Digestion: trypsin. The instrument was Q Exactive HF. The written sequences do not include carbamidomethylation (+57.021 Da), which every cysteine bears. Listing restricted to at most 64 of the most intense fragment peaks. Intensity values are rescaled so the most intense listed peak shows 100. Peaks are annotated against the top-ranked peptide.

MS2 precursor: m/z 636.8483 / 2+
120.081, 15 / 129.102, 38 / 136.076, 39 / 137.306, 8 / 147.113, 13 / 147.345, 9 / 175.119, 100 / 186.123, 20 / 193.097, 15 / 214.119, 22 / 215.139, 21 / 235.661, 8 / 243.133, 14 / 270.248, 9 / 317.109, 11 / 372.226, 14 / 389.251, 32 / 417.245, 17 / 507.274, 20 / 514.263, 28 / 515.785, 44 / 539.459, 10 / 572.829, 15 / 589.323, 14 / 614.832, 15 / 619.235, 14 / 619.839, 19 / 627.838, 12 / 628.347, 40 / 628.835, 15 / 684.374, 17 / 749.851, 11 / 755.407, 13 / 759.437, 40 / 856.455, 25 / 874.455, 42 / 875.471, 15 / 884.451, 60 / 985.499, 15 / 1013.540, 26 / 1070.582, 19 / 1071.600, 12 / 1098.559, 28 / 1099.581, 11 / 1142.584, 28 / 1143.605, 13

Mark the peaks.
175.119 [y1]; 389.251 [y3]; 589.323 [y5]; 759.437 [y7]; 874.455 [y8]; 515.785 [y9^2]; 243.133 [b2]; 514.263 [b4]; 684.374 [b6]; 755.407 [b7]; 884.451 [b8]; 985.499 [b9]; 372.226 [y3-NH3]; 856.455 [y8-H2O]; 1013.540 [y9-NH3]; 507.274 [y9-NH3^2]; 1142.584 [y10-NH3]; 215.139 [a2]; 627.838 [prec-H2O^2]; 628.347 [prec-NH3^2]

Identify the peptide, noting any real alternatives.
1. IERDGIAETLR (prob. 0.99)

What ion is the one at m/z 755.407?
You are looking at b7 at m/z 755.407, which corresponds to the first 7 residues (IERDGIA), charge 1+.